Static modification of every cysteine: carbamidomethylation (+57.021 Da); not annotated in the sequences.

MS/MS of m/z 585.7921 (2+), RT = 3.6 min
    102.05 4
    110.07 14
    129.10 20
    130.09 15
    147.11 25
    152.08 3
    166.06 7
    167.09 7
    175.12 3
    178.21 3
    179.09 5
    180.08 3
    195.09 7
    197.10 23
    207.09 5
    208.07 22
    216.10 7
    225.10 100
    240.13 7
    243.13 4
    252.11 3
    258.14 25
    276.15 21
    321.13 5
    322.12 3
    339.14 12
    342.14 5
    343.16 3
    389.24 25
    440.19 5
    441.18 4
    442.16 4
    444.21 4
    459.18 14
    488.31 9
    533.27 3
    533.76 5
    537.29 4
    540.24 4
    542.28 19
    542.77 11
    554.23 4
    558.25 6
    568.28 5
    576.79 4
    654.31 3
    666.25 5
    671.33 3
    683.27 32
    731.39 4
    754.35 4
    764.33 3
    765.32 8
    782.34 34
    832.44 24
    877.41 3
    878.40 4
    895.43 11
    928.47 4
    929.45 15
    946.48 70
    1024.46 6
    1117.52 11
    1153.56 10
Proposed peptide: SHNTNEVLEK
Chance of being right: 99%
Modifications: none; Molecular formula: C48H79N15O19; Intensity explained: 82%; Cleavages seen: 9 of 9; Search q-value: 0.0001; Precursor neutral mass: 1169.570 Da
Labelled peaks:
    102.05 4 [imm E]
    110.07 14 [imm H]
    129.10 20 [y1-H2O]
    130.09 15 [y1-NH3]
    147.11 25 [y1]
    152.08 3 [?]
    166.06 7 [?]
    167.09 7 [?]
    175.12 3 [?]
    178.21 3 [?]
    179.09 5 [?]
    180.08 3 [?]
    195.09 7 [?]
    197.10 23 [a2]
    207.09 5 [b2-H2O]
    208.07 22 [?]
    216.10 7 [int(NT)]
    225.10 100 [b2]
    240.13 7 [?]
    243.13 4 [int(LE)]
    252.11 3 [int(HN)]
    258.14 25 [y2-H2O]
    276.15 21 [y2]
    321.13 5 [b3-H2O]
    322.12 3 [b3-NH3]
    339.14 12 [b3]
    342.14 5 [b6 2+]
    343.16 3 [int(NEV)]
    389.24 25 [y3]
    440.19 5 [b4]
    441.18 4 [?]
    442.16 4 [?]
    444.21 4 [int(TNEV)]
    459.18 14 [int(NTNE)]
    488.31 9 [y4]
    533.27 3 [y9-H2O 2+]
    533.76 5 [y9-NH3 2+]
    537.29 4 [?]
    540.24 4 [?]
    542.28 19 [y9 2+]
    542.77 11 [?]
    554.23 4 [b5]
    558.25 6 [?]
    568.28 5 [?]
    576.79 4 [prec-H2O 2+]
    654.31 3 [?]
    666.25 5 [b6-NH3]
    671.33 3 [?]
    683.27 32 [b6]
    731.39 4 [y6]
    754.35 4 [a7]
    764.33 3 [b7-H2O]
    765.32 8 [b7-NH3]
    782.34 34 [b7]
    832.44 24 [y7]
    877.41 3 [b8-H2O]
    878.40 4 [b8-NH3]
    895.43 11 [b8]
    928.47 4 [y8-H2O]
    929.45 15 [y8-NH3]
    946.48 70 [y8]
    1024.46 6 [b9]
    1117.52 11 [?]
    1153.56 10 [?]

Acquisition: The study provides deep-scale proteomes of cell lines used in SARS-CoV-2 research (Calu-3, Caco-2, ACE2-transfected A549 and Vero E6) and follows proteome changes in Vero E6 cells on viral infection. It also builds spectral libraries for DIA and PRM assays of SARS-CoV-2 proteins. Proteolysis was carried out with trypsin. Mass spectrometer: Orbitrap Fusion Lumos.